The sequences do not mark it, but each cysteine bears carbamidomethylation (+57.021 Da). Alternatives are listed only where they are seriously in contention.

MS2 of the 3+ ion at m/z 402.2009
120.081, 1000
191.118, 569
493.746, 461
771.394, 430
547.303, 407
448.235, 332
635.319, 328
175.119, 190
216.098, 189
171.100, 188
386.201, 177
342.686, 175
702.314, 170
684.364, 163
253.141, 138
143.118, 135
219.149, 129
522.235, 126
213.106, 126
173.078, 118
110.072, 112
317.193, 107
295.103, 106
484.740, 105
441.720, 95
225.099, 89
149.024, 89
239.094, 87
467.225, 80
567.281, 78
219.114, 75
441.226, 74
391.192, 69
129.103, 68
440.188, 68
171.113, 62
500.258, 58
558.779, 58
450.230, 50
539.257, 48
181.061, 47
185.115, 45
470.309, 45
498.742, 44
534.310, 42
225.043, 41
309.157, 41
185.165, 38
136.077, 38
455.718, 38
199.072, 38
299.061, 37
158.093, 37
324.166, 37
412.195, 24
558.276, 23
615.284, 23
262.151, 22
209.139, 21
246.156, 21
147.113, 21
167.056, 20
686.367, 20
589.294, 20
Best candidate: AFSQSHVMAAR
ID confidence: 0.99
Modified residues: none; Explained intensity: 64%; Protein's organism: Homo sapiens
Explained peaks:
- 110.072: immonium H
- 120.081: immonium F
- 158.093: y1-NH3
- 175.119: y1
- 191.118: a2
- 216.098: internal SQ
- 219.114: b2
- 225.099: internal SH
- 246.156: y2
- 317.193: y3
- 324.166: internal SHV
- 342.686: y6++
- 386.201: y7++
- 440.188: internal SQSH
- 441.226: y8-H2O++
- 441.720: y8-NH3++
- 448.235: y4
- 450.230: y8++
- 484.740: y9-H2O++
- 493.746: y9++
- 547.303: y5
- 558.276: y10-H2O++
- 567.281: y10++
- 684.364: y6
- 771.394: y7

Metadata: The sample is from Homo sapiens. Ion dissociation was performed by HCD.